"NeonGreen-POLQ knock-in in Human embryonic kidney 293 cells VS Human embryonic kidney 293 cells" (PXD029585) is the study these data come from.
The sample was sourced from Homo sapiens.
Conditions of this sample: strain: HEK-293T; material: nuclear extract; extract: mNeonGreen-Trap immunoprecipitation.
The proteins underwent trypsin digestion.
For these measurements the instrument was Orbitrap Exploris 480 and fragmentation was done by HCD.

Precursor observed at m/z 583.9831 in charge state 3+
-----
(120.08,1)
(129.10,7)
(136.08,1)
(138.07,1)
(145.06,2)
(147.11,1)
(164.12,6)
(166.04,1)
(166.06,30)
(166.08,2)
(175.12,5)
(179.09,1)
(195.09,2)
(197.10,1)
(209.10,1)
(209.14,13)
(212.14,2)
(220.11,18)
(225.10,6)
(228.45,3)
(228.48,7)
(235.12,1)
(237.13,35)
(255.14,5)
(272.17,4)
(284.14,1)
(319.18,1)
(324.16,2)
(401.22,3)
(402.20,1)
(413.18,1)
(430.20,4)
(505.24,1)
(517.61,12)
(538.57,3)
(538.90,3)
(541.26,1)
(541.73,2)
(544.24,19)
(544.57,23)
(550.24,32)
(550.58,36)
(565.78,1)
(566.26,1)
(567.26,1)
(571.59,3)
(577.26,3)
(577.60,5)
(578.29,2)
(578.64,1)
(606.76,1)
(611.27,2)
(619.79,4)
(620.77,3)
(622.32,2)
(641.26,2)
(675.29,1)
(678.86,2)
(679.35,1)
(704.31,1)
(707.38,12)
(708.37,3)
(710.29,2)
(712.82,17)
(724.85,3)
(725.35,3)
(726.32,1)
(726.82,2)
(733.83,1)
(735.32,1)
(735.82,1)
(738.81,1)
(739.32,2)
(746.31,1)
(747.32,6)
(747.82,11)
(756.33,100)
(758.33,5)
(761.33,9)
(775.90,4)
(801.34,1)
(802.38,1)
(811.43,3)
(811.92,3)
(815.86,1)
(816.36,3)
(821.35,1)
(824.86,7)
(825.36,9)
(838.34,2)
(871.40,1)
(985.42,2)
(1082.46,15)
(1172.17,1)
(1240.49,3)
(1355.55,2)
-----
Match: KAHGLLAEENRGLGER [90%]
Mods: none; Theoretical neutral mass: 1748.9282 Da; Precursor error: -0.4 ppm; Share of listed intensity explained: 8%; Backbone bonds with an ion: 8 of 15; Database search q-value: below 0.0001; Measured neutral mass: 1748.927 Da
Identified fragments:
| m/z | ion |
|---|---|
| 175.12 | y1 |
| 319.18 | b3-H2O |
| 401.22 | y7^2+ |
| 517.61 | y14^3+ |
| 565.78 | y10^2+ |
| 622.32 | y11^2+ |
| 678.86 | y12^2+ |
| 707.38 | y13^2+ |
| 775.90 | y14^2+ |
| 811.43 | y15^2+ |